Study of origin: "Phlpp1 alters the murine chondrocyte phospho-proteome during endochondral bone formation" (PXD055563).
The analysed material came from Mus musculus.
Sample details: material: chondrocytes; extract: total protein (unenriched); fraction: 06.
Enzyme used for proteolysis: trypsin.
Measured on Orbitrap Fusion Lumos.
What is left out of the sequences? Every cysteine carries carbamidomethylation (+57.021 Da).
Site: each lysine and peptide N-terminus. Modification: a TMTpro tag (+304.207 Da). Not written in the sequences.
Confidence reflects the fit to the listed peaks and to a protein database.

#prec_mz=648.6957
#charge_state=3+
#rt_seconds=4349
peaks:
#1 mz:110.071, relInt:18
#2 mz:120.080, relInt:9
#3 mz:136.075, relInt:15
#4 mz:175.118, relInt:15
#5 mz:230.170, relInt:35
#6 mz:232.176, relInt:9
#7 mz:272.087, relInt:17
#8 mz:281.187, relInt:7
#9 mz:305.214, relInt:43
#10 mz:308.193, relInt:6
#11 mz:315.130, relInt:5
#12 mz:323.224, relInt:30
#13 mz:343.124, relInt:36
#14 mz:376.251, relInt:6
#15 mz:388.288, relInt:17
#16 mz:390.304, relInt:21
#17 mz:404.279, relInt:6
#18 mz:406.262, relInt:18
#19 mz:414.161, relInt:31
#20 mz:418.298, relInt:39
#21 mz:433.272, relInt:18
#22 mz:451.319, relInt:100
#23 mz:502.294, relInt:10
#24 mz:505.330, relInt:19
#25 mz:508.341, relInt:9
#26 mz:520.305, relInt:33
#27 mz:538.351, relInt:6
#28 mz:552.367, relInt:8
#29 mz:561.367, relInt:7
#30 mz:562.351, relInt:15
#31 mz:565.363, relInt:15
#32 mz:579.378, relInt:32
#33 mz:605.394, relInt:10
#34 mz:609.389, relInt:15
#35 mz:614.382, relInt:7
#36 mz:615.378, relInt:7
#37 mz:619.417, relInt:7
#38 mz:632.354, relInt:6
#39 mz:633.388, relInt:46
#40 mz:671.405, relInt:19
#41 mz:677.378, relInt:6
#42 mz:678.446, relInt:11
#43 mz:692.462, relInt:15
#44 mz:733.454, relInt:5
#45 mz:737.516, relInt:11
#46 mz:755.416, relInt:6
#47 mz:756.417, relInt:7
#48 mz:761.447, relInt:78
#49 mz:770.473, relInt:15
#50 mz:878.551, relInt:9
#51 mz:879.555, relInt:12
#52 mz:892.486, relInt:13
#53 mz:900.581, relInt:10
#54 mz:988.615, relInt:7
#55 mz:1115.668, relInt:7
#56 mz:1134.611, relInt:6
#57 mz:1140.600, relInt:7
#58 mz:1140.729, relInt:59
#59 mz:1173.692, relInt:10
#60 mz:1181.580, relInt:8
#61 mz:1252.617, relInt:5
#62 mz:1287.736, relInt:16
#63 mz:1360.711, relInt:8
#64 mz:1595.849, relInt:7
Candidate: QSLQMSSDALQK - very high, 99%
Modified residues: only the fixed ones; Monoisotopic mass: 1943.0643 Da; Share of listed intensity explained: 40%; Backbone bonds with an ion: 9 of 11; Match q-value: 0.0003; Protein: Golgb1 protein (Golgb1, B2RWW2); Location: 2572-2583; Protein's organism: Mus musculus
Peaks accounted for:
* 451.319 = y1
* 761.447 = b4
* 633.388 = b3
* 305.214 = whole tag
* 520.305 = b2
* 579.378 = y2
* 433.272 = b1
* 562.351 = y2-NH3
* 692.462 = y3
* 892.486 = b5
* 605.394 = a3
* 502.294 = b2-H2O
* 1181.580 = b8
* 615.378 = b3-H2O
* 561.367 = y2-H2O
* 1252.617 = b9
* 733.454 = a4